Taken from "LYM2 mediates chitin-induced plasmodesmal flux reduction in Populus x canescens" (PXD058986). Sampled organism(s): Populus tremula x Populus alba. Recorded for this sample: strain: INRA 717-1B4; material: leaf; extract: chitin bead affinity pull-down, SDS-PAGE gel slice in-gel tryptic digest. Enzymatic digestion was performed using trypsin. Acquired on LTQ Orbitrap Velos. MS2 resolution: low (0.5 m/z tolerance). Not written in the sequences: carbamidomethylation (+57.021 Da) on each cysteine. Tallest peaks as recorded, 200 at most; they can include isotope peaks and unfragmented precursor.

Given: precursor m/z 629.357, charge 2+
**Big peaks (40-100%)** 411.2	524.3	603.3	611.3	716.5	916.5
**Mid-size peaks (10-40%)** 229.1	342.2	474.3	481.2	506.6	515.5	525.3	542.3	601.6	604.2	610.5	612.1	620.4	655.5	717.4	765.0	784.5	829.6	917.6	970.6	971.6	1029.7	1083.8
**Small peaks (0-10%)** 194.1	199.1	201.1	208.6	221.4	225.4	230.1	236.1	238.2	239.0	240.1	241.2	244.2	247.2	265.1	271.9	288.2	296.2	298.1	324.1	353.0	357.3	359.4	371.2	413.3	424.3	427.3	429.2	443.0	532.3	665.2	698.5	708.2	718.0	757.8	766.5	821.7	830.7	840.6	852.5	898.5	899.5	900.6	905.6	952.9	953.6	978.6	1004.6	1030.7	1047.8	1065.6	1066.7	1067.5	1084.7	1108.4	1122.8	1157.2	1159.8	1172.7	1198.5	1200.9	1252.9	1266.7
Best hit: DLISILEDAIR
Reliability: 99%
PTMs: none
Calculated mass: 1256.6976 Da
Intensity explained: 72%
Peaks accounted for: y6 (716.5) | y8 (916.5) | b5-H2O (524.3) | y5 (603.3) | b4-H2O (411.2) | y9(2+) (515.5) | y8+i (917.6) | y6+i (717.4) | y4 (474.3) | b6 (655.5) | b5 (542.3) | b3 (342.2) | b10 (1083.8) | b7 (784.5) | precursor-H2O(2+) (620.4) | y7 (829.6) | y9 (1029.7) | b5-H2O+i (525.3) | b2 (229.1) | y5+i (604.2) | b9 (970.6) | y9-H2O(2+) (506.6) | y8-H2O (898.5) | b4 (429.2) | b10+i (1084.7) | a2 (201.1) | y2 (288.2) | y9+i (1030.7) | b10-H2O (1065.6) | y3 (359.4) | b7-H2O (766.5) | y7+i (830.7) | y6-H2O (698.5) | b3-H2O (324.1) | b10-H2O+i (1066.7)